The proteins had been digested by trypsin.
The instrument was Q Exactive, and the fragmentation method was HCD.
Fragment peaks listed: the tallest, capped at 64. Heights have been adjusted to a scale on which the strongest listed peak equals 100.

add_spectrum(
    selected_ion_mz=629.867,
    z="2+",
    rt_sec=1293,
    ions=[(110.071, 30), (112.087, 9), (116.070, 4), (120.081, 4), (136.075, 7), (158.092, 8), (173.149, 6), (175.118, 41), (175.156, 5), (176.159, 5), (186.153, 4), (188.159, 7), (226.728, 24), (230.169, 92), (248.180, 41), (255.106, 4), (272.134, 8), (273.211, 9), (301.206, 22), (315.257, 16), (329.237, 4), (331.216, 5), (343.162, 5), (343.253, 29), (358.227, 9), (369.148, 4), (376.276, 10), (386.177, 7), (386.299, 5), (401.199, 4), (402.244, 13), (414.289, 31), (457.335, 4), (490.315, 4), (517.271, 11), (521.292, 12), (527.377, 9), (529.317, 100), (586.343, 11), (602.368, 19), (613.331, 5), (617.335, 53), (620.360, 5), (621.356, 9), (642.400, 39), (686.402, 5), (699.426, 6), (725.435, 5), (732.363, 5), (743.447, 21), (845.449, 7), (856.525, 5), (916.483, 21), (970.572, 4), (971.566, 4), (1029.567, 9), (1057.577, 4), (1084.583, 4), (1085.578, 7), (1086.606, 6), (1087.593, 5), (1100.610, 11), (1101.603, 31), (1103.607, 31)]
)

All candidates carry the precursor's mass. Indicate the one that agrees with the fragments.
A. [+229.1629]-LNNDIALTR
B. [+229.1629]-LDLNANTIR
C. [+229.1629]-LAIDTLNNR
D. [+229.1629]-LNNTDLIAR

The answer is C, [+229.1629]-LAIDTLNNR. Matches (b and y ions) = 4 for A, 5 for B, 12 for C and 4 for D.

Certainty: very high, 99%
Annotated peaks: immonium R-NH3 112.087 | y1-NH3 158.092 | y1 175.118 | cleaved tag 230.169 | y2-NH3 272.134 | a1 315.257 | b1 343.253 | y3-NH3 386.177 | a2 386.299 | int(AIDT) 401.199 | b2 414.289 | b3 527.377 | y5 617.335 | precursor-NH3^2 621.356 | b4 642.400 | b5-H2O 725.435 | y6 732.363 | b5 743.447 | y7 845.449 | b6 856.525 | y8 916.483 | b7 970.572 | b7 isotope 971.566